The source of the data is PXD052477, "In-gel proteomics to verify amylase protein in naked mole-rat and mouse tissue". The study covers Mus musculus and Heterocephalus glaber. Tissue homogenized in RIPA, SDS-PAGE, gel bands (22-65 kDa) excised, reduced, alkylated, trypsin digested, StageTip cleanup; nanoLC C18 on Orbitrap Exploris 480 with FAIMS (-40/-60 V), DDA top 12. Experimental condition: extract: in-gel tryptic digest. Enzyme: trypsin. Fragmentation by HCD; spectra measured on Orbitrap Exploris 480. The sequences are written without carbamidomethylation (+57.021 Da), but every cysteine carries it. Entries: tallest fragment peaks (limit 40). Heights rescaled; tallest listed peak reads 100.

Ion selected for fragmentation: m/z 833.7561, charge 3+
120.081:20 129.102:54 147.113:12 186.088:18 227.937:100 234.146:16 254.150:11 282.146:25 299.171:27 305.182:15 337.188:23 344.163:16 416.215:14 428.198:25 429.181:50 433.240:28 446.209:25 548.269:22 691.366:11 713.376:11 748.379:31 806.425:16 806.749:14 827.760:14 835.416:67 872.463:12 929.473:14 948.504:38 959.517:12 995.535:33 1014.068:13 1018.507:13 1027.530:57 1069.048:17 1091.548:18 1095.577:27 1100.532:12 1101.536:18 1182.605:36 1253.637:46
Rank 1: QGLM(ox)PVM(ox)ESLKASFLSSIDQASK, probability 0.99
Molecular formula: C107H179N27O37S2; Mass error: +2.7 ppm; Protein match: Apolipoprotein A-I (Apoa1, G5BQH5); Position in protein: 237-259; Species: Heterocephalus glaber; Observed mass: 2498.246 Da; Order not fixed by the main ion series: Q1-G2, P5-V6, M7-L10, S17-I18
Interpreted peaks:
835.416,y8
1027.530,y19^2
129.102,y1-H2O
429.181,b4-NH3
1253.637,y12
948.504,y9
1182.605,y11
995.535,y19-CH4SO^2
748.379,y7
433.240,y4
299.171,b3
1095.577,y10
446.209,b4
428.198,b4-H2O
282.146,b3-NH3
548.269,y5
120.081,immonium F
186.088,b2
344.163,int. M(ox)PV
234.146,y2
305.182,y3
416.215,y4-NH3
929.473,y17^2
827.760,p-H2O^3
147.113,y1
691.366,y13^2